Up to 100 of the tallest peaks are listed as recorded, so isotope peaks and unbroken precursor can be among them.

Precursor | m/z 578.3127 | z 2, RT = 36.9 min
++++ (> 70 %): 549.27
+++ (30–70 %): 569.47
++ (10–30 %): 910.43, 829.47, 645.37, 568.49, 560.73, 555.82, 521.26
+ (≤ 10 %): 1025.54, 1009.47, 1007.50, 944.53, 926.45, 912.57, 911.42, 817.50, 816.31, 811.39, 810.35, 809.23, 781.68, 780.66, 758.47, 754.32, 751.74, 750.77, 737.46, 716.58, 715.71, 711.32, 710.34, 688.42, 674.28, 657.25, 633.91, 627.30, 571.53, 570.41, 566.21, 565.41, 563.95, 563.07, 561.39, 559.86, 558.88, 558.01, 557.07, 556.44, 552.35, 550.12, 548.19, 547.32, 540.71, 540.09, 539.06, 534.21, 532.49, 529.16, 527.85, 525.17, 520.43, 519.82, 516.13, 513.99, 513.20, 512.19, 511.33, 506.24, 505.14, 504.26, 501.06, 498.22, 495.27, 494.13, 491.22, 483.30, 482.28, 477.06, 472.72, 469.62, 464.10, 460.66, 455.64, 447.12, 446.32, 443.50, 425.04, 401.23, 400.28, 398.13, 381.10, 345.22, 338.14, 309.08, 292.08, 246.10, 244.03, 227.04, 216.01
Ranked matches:
  NPDALYHVVK (prob. 99%)
Calculated mass: 1154.6084 Da
Explained intensity: 34%
Bonds covered: 8 of 9
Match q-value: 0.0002
Protein: Uncharacterized protein (BAE27_10545, A0A1E7YSS3)
Location: 48-57
Observed mass: 1154.611 Da
Order taken from the database: H7-V8
Assigned peaks:
| m/z | ion |
|---|---|
| 569.47 | parent-18^2 |
| 521.26 | y9^2 |
| 910.43 | b8 |
| 829.47 | y7 |
| 645.37 | y5 |
| 472.72 | y8^2 |
| 758.47 | y6 |
| 911.42 | b8+i |
| 627.30 | y5-18 |
| 482.28 | y4 |
| 1009.47 | b9 |
| 511.33 | b5 |
| 944.53 | y8 |
| 398.13 | b4 |
| 494.13 | b5-17 |
| 309.08 | b3-18 |
| 657.25 | b6-17 |
| 674.28 | b6 |
| 495.27 | b5-17+i |

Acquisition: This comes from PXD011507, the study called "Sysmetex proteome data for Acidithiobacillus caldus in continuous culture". Biological source: Acidithiobacillus caldus. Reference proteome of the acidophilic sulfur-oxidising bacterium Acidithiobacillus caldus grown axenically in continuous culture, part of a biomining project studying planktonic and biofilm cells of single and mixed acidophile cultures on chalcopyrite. The sample: strain: DSM 8584; genome: GCF_000175575.2; setting: axenic continuous culture, 38 °C; medium: Mackintosh basal salt medium with 5 mM potassium tetrathionate, pH 2.0. Protease used: trypsin. Precursors were fragmented using CID; instrument: LTQ Orbitrap Elite. Low-resolution MS/MS; allow 0.5 m/z on fragment masses.